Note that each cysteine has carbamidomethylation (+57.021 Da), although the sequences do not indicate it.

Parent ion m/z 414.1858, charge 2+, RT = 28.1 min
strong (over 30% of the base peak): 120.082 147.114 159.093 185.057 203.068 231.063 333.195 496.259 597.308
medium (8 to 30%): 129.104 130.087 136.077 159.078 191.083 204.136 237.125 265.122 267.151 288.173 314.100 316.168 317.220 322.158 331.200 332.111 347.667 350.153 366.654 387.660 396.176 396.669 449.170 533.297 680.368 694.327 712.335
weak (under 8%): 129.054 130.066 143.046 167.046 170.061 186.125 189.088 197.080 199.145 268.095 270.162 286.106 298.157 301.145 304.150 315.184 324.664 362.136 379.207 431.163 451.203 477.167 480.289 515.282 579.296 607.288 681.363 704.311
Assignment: DDTYWK (confidence 0.99)
Modifications: none; Molecular formula: C38H50N8O13; Calculated monoisotopic mass: 826.3497 Da; From protein: Homeobox protein Mohawk (MKX, Q8IYA7); Protein's organism: Homo sapiens; Neutral mass: 826.357 Da; Residues whose order the peaks leave open: none
Annotation: 147.11 [y1], 333.20 [y2], 496.26 [y3], 597.31 [y4], 712.34 [y5], 231.06 [b2], 332.11 [b3], 129.10 [y1-H2O], 130.09 [y1-NH3], 315.18 [y2-H2O], 316.17 [y2-NH3], 579.30 [y4-H2O], 694.33 [y5-H2O], 347.67 [y5-H2O++], 314.10 [b3-H2O], 477.17 [b4-H2O], 203.07 [a2], 237.13 [internal-TY-CO], 265.12 [internal-TY], 322.16 [internal-YW-CO], 350.15 [internal-YW], 451.20 [internal-TYW], 136.08 [imm(Y)], 159.09 [imm(W)]

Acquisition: The sample was taken from Homo sapiens. For digestion, trypsin was used. Acquired with HCD fragmentation.